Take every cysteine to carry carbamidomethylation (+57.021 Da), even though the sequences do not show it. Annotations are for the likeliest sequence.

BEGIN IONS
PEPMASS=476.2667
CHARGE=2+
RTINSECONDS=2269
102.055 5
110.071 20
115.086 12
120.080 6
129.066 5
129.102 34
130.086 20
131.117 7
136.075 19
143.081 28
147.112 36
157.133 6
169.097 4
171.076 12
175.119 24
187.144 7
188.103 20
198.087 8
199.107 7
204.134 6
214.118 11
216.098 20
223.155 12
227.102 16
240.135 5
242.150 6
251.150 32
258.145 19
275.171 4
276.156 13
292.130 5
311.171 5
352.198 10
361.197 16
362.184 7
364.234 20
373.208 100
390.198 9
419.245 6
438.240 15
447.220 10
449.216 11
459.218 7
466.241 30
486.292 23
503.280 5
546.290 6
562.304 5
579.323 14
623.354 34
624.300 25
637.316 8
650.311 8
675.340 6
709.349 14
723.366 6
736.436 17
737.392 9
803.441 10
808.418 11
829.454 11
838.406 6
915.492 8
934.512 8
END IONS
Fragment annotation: 147.112 y1 +K, 276.156 y2 +E, 373.208 y3 +P, 486.292 y4 +I, 623.354 y5 +H, 736.436 y6 +L, 419.245 y7++ +T, 216.098 b2 +NT, 466.241 b4 +LH, 579.323 b5 +I, 129.102 y1-H2O, 130.086 y1-NH3, 258.145 y2-H2O, 198.087 b2-H2O, 311.171 b3-H2O, 449.216 b4-NH3, 562.304 b5-NH3, 188.103 a2, 199.107 int(PE-CO), 223.155 int(LH-CO), 227.102 int(PE), 251.150 int(LH), 352.198 int(TLH), 364.234 int(LHI), 102.055 Imm-E, 110.071 Imm-H
Best hit: NTLHIPEK - 0.99
Mods: none | Molecular formula: C42H70N12O13 | Monoisotopic mass: 950.5185 Da | Precursor error: +0.3 ppm | Explained intensity: 59% | Backbone bonds with an ion: 7 of 7 | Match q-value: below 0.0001

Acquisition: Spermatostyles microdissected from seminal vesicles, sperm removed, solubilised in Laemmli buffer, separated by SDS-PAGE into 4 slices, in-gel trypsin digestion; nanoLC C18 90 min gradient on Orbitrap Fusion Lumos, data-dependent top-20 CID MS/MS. Recorded for this sample: organism: Cuerna striata; material: spermatostyles (pooled from several males); extract: SDS-PAGE gel slice, in-gel tryptic digest; fraction: gel slice 4. Cleaved with trypsin. The experiment used Orbitrap Fusion Lumos as its mass spectrometer.